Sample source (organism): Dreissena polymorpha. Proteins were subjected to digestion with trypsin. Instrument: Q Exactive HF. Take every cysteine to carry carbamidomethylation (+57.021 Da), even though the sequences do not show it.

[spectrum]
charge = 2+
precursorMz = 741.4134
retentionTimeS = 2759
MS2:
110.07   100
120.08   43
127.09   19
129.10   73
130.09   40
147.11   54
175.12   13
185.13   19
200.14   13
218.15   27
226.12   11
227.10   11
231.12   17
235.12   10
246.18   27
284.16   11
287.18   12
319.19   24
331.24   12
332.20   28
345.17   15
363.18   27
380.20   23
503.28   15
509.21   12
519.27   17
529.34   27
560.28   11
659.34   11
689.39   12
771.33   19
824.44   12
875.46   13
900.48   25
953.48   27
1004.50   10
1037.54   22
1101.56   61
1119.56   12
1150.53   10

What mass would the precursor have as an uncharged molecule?
1480.812 Da, found by subtracting 1.00728 from the m/z and multiplying the difference by 2.

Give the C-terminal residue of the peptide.
K = lysine.

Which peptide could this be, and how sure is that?
LAFLHNQEPSVVK
How sure: highly likely
Next best: nothing close

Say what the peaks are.
m/z 110.07: Imm-H
m/z 129.10: y(1)-H2O
m/z 147.11: y(1)
m/z 120.08: Imm-F
m/z 130.09: y(1)-NH3
m/z 332.20: b(3)
m/z 246.18: y(2)
m/z 529.34: y(5)
m/z 953.48: b(8)
m/z 900.48: y(8)
m/z 1037.54: y(9)
m/z 185.13: b(2)
m/z 519.27: y(9)(2+)
m/z 509.21: int HNQE
m/z 824.44: b(7)
m/z 1119.56: b(10)-H2O
m/z 284.16: int PSV
m/z 560.28: b(10)-H2O(2+)
m/z 227.10: int EP